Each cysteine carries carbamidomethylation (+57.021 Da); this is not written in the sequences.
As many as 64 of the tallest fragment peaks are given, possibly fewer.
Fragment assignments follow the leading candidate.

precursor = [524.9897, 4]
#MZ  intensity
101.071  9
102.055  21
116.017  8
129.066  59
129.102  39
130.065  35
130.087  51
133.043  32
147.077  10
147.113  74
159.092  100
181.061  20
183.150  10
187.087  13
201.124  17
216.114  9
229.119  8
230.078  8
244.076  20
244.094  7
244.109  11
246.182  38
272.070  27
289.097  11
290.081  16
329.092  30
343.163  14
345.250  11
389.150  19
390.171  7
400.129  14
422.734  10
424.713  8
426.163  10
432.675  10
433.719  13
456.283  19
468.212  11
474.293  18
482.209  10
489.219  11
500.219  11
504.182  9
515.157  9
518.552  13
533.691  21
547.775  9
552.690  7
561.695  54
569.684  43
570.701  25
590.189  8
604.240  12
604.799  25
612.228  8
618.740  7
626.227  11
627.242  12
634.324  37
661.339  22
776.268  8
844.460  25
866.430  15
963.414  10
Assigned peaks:
147.11,y1 +K
246.18,y2 +V
345.25,y3 +V
474.29,y4 +E
634.32,y5 +C
844.46,y7 +PL
422.73,y7++
547.78,y9++ +D[Cation:Na]I
604.80,y10++ +N
661.34,y11++ +I
290.08,b2 +EC
590.19,b6
776.27,b7 +W
129.10,y1-H2O
130.09,y1-NH3
456.28,y4-H2O
272.07,b2-H2O
329.09,b3-H2O
400.13,b4-H2O
515.16,b5-H2O
102.06,a1
101.07,internal-GA-CO
129.07,internal-GA
201.12,internal-EV-CO
216.11,internal-GW-CO
229.12,internal-EV
244.09,internal-GAD
244.11,internal-GW
289.10,internal-CGA
389.15,internal-CEV
500.22,internal-PLCE
133.04,C(cam) immonium
159.09,W immonium
Leading candidate: ECGADGWINDIPLCEVVK + a sodium ion in place of a proton (+21.982 Da) (site open) (confidence 90%)
Observed mass: 2095.930 Da

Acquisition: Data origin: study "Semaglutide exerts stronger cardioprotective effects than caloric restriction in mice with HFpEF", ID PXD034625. The biological material was derived from Mus musculus. Recorded for this sample: material: blood plasma. Proteins were proteolysed with trypsin. Precursors were fragmented using HCD.